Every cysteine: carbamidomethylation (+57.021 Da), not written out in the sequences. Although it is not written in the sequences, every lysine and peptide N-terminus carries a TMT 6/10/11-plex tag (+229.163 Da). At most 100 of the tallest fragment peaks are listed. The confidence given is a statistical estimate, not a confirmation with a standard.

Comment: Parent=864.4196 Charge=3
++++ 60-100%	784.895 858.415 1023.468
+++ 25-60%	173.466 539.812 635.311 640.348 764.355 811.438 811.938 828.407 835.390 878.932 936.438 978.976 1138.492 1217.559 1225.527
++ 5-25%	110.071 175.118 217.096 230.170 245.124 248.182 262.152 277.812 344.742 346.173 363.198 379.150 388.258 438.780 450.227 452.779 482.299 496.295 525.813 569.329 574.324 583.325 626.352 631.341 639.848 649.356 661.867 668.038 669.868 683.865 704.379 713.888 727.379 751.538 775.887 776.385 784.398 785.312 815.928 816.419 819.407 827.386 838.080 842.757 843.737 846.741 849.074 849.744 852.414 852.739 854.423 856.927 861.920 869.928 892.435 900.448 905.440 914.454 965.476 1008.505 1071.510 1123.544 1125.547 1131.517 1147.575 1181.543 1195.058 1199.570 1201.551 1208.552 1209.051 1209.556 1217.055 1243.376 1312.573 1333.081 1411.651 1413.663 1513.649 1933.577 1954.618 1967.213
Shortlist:
- TKSESSSNSSDSTAEGQSTSR (prob. 99%)
Chemical formula: C95[13C]8H173N29[15N]2O46; Theoretical neutral mass: 2590.2360 Da; Precursor error: +0.4 ppm; Matched intensity: 60%; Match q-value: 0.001; Protein's organism: Chaetomium thermophilum; Precursor neutral mass: 2590.237 Da; Stretches of unproven order: T1-K2, G16-Q17
Fragment ions:
175.12  y(1)
230.17  cleaved tag
245.12  y(2)-NH3
262.15  y(2)
344.74  b(2)^2
346.17  y(3)-NH3
363.20  y(3)
388.26  b(3)^2
450.23  y(4)
452.78  b(4)^2
496.30  b(5)^2
539.81  b(6)^2
574.32  b(7)-H2O^2
583.33  b(7)^2
631.34  b(8)-H2O^2
635.31  y(6)
640.35  b(8)^2
683.87  b(9)^2
727.38  b(10)^2
764.36  y(7)
775.89  b(11)-H2O^2
776.39  b(11)-NH3^2
784.90  b(11)^2
819.41  b(12)-H2O^2
828.41  b(12)^2
835.39  y(8)
858.42  parent-H2O^3
869.93  b(13)-H2O^2
878.93  b(13)^2
905.44  b(14)-H2O^2
914.45  b(14)^2
936.44  y(9)
978.98  b(15)^2
1023.47  y(10)
1071.51  b(17)^2
1138.49  y(11)
1209.05  b(20)^2
1209.56  b(20)^2 13C
1225.53  y(12)
1312.57  y(13)
1513.65  y(15)

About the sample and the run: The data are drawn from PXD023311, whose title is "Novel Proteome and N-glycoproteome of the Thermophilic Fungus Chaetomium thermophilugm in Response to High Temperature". Origin (species): Thermochaetoides thermophila. The peptides come from proteins digested with trypsin. Fragmentation was carried out by HCD, with Q Exactive Plus as the instrument.